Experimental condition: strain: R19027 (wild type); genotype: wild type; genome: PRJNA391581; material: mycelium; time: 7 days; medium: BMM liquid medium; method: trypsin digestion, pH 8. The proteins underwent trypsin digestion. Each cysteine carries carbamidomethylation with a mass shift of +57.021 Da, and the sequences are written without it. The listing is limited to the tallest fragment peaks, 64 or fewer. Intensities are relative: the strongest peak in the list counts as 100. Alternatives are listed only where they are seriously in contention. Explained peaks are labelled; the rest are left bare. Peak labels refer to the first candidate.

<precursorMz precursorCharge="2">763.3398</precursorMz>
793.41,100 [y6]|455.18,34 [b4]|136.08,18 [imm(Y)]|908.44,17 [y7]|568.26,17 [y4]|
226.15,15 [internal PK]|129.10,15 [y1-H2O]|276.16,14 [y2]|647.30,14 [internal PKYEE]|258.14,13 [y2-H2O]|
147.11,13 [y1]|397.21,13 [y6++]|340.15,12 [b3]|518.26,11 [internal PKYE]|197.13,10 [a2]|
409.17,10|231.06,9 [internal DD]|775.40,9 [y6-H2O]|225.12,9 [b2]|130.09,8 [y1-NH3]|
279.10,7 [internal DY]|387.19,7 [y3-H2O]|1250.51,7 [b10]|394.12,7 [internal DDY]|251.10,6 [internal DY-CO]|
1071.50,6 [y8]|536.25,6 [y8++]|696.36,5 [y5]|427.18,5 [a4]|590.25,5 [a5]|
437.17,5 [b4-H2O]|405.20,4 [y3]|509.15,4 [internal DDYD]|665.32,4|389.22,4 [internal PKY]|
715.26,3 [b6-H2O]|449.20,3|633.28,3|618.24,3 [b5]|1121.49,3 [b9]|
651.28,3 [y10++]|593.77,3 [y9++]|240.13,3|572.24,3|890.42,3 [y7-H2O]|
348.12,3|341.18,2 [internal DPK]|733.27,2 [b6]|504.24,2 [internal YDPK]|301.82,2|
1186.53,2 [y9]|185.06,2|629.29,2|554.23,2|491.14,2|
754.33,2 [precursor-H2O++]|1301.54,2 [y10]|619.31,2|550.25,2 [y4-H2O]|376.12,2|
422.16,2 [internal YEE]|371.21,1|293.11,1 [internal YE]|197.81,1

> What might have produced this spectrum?
1. [Gln->pyro-Glu]-QLDDYDPKYEEK, secure, 99%

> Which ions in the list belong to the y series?
y1, y2, y3, y4, y5, y6, y7, y8, y9 and y10.